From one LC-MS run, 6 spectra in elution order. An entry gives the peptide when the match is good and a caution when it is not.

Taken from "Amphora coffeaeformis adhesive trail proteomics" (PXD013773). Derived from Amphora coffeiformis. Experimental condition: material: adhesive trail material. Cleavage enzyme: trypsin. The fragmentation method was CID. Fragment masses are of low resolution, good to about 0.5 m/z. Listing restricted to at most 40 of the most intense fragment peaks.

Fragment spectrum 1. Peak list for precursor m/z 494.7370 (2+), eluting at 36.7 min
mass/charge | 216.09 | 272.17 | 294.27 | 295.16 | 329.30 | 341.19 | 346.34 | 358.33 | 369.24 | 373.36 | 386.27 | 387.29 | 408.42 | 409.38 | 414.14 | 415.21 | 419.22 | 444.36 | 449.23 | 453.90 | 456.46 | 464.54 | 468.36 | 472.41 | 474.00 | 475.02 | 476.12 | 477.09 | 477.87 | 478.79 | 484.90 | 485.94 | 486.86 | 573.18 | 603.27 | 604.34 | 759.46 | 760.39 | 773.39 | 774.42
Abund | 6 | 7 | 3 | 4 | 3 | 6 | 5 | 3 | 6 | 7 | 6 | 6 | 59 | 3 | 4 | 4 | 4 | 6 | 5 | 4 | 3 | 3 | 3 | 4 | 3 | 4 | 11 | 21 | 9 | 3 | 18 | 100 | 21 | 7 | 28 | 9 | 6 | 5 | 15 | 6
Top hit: TNGIDDTPR
Certainty: very likely
Alternatives: none found
PTMs: none | Molecular formula: C39H65N13O17 | Share of listed intensity explained: 46% | From protein: VWFD domain-containing protein (A0A516EZ38) | Taxon: Amphora coffeiformis | Residues whose order the peaks leave open: T1-N2, G3-I4, P8-R9
Marked peaks:
ion	m/z
parent-H2O 2+	485.94
y5	603.27
y7	773.39
y5 isotope	604.34
y2	272.17
y3	373.36
y7 isotope	774.42
b4-NH3	369.24
b2	216.09
y7 2+	387.29
b4	386.27

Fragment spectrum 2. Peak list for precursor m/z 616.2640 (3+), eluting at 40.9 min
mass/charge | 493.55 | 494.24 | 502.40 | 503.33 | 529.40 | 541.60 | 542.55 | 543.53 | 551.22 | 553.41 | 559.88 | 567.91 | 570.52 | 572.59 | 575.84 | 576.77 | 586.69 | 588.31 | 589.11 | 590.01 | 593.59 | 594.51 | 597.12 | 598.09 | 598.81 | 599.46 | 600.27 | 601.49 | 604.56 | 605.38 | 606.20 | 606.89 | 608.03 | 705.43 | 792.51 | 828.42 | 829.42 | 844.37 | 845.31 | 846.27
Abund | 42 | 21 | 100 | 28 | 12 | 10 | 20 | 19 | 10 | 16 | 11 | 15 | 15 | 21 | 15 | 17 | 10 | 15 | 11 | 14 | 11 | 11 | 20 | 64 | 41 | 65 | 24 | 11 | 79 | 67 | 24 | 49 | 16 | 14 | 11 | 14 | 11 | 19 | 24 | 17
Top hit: C[Carbamidomethyl]LGNNNGNPNSDDNSVR
Certainty: very likely
Alternatives: none found
PTMs: carbamidomethylation on C1 | Molecular formula: C69H111N27O31S | Share of listed intensity explained: 14% | From protein: VWFD domain-containing protein (A0A516EZ46) | Taxon: Amphora coffeiformis | Residues whose order the peaks leave open: C1-N8, P9-N10, D12-R17
Marked peaks:
ion	m/z
y9 2+	502.40
b8	844.37
y6	705.43
y7	792.51

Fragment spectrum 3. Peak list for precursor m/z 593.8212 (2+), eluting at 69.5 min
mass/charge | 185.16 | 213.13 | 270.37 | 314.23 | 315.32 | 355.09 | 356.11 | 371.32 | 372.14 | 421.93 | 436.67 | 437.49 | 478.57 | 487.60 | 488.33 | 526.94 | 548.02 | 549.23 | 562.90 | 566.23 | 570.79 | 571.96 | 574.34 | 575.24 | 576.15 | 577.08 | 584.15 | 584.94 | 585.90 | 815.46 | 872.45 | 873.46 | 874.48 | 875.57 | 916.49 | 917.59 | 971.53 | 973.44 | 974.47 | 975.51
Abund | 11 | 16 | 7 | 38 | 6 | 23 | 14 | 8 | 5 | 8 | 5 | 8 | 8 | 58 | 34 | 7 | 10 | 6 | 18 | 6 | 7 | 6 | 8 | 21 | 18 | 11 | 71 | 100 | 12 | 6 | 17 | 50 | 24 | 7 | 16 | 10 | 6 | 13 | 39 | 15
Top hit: unknown

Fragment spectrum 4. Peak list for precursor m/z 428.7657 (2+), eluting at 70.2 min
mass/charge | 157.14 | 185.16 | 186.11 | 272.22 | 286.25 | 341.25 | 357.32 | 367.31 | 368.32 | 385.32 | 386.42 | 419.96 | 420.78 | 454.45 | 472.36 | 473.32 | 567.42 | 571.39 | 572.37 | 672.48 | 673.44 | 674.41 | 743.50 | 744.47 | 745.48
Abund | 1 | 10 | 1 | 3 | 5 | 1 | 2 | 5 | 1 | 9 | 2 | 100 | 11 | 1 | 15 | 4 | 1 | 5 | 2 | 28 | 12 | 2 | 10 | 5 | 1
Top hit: ALLSSPIR
Certainty: toss-up
Alternatives: ALEAALIR (long shot)
Different peptides fit this precursor.
Marked peaks (top candidate):
ion	m/z
parent-H2O 2+	419.96
y6	672.48
y4 or b5	472.36
y6 isotope	673.44
b2	185.16
y3 or b4	385.32

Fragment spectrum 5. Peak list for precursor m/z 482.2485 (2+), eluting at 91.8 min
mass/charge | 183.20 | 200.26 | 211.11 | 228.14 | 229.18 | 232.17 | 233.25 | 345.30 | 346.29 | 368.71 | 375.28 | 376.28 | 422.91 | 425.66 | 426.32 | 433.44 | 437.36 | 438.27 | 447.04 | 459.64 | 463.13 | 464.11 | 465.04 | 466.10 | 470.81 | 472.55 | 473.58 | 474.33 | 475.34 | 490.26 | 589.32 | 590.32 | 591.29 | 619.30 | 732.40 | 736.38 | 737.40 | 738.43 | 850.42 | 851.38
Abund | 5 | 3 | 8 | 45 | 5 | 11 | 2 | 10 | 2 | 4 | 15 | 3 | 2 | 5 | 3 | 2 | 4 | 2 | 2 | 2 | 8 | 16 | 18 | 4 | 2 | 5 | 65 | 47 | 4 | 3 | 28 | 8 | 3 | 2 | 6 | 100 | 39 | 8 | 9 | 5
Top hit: INFDELGR
Certainty: near certain
Alternatives: none found
PTMs: none | Molecular formula: C42H66N12O14 | Share of listed intensity explained: 80% | From protein: VWFD domain-containing protein (A0A516EZ38) | Taxon: Amphora coffeiformis | Residues whose order the peaks leave open: G7-R8
Marked peaks:
ion	m/z
y6	736.38
parent-H2O 2+	473.58
y4	474.33
b2	228.14
y6 isotope	737.40
y5	589.32
b3	375.28
y2	232.17
y3	345.30
y7	850.42
b2-NH3	211.11
y5 isotope	590.32
b6	732.40
y7 isotope	851.38
y6 2+	368.71
y4 isotope	475.34
b4	490.26
b3 isotope	376.28
a2	200.26
b5	619.30

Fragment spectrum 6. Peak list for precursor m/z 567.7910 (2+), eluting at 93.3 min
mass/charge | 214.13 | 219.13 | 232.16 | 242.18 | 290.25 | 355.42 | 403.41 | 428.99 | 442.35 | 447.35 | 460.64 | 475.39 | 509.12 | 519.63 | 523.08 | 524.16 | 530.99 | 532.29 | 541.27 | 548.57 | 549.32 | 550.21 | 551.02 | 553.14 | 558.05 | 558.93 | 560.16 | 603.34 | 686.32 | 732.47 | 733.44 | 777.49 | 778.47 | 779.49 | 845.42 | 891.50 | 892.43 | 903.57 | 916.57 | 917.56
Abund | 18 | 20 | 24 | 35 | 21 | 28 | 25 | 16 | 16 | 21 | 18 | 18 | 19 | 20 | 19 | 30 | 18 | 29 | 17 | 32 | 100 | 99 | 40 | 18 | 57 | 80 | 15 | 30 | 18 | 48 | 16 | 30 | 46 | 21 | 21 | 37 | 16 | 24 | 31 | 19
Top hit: AFAIEEEIGR
Certainty: near certain
Alternatives: none found
PTMs: none | Molecular formula: C50H79N13O17 | Share of listed intensity explained: 34% | From protein: Oxygen-evolving enhancer protein (ACOF00016_LOCUS10568, A0A7S3P902) | Taxon: Amphora coffeiformis | Residues whose order the peaks leave open: A1-F2, E6-I8, G9-R10
Marked peaks:
ion	m/z
parent-H2O 2+	558.93
y6	732.47
y8	916.57
y5	603.34
b5	532.29
b4	403.41
y2	232.16
b8	903.57
b3	290.25
y7	845.42
b2	219.13
y8 isotope	917.56
y2-H2O	214.13
y6 isotope	733.44